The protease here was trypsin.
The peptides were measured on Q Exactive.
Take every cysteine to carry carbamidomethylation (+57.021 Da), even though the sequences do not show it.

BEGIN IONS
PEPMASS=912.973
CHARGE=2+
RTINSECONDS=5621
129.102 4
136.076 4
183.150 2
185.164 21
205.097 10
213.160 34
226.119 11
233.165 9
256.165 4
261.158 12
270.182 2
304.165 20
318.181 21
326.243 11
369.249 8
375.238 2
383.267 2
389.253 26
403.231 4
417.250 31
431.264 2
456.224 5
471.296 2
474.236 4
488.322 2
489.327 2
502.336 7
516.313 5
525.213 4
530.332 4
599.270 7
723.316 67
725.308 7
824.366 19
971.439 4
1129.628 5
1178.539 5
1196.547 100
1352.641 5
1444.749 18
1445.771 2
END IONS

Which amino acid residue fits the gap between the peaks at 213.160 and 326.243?
A difference of 113.083 is observed; it matches leucine or isoleucine (L/I), residue mass 113.084.

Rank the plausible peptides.
  VILFGVPGAFTPTCSMK: 99%

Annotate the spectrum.
129.10 → y(1)-H2O+
185.16 → a(2)+
205.10 → internal FG
213.16 → b(2)+
226.12 → internal PGA
233.17 → internal LF-CO
261.16 → internal LF
304.17 → internal FGV
318.18 → internal LFG
326.24 → b(3)+
417.25 → internal LFGV
431.26 → internal ILFG
474.24 → internal PGAFT
502.34 → a(5)+
525.21 → y(4)+
530.33 → b(5)+
723.32 → y(6)+
824.37 → y(7)+
971.44 → y(8)+
1178.54 → y(11)-H2O+
1196.55 → y(11)+
1352.64 → y(13)+

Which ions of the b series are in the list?
b2, b3 and b5.

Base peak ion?
The peak at m/z 1196.547 is the ion y(11)+, which here means the last 11 residues (PGAFTPTCSMK), charge 1+.

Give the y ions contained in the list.
y4, y6, y7, y8, y11 and y13.